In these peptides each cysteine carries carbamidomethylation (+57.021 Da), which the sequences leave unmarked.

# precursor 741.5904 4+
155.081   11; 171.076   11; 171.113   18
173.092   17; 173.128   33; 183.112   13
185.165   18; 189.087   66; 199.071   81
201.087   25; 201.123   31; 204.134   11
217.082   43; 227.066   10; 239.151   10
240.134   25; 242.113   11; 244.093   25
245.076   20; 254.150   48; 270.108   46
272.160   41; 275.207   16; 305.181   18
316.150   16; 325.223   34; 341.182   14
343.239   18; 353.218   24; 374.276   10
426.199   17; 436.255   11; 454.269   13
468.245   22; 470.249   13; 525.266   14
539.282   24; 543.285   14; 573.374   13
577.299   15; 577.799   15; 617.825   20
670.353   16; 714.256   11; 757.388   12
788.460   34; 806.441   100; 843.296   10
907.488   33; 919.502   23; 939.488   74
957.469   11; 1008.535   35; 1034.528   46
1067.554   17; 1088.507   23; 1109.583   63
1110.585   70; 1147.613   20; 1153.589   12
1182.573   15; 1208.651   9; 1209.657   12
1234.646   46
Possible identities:
* DTAEDQKPEDQEDEVSLDMSQAQVKK, probability 0.90
Molecular formula: C120H195N33O52S
Calculated monoisotopic mass: 2962.3350 Da
Intensity explained: 31%
Bonds covered: 10 of 25
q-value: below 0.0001
Protein: RNA polymerase sigma factor RpoD (rpoD, Q5LSL7)
Residues: 5-30
Taxon: Ruegeria pomeroyi
Observed mass: 2962.332 Da
What each peak is:
b2-H2O 199.071
a2 189.087
y11 1234.646
b3-H2O 270.108
y9 1034.528
b2 217.082
y7 788.460
y8 919.502
y19 2+ 1088.507
y11 2+ 617.825
y10 1147.613
internal EVS 316.150
y2 275.207
y5 573.374
internal PEDQED 714.256
y3 374.276
Probably mixed in: IGTVTTTPGIAYTGK/2 at m/z 740.40, with b2 171.113, y2 204.134, b3 272.160, y3 305.181, y4 468.245, y5 539.282, y8 806.441, y9 907.488, y10 1008.535, y11 1109.583, y12 1208.651

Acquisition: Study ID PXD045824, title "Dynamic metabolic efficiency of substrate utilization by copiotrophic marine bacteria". The study's record names Alteromonas macleodii and Ruegeria pomeroyi DSS-3. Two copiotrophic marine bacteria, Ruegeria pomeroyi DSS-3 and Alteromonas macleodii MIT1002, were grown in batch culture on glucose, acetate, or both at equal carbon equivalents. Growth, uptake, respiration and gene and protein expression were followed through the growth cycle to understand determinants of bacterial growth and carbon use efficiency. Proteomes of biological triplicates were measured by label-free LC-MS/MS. Conditions of this sample: strain: DSS-3; material: cells; medium: acetate. The sample was digested using trypsin. The mass spectrometer was Orbitrap Fusion.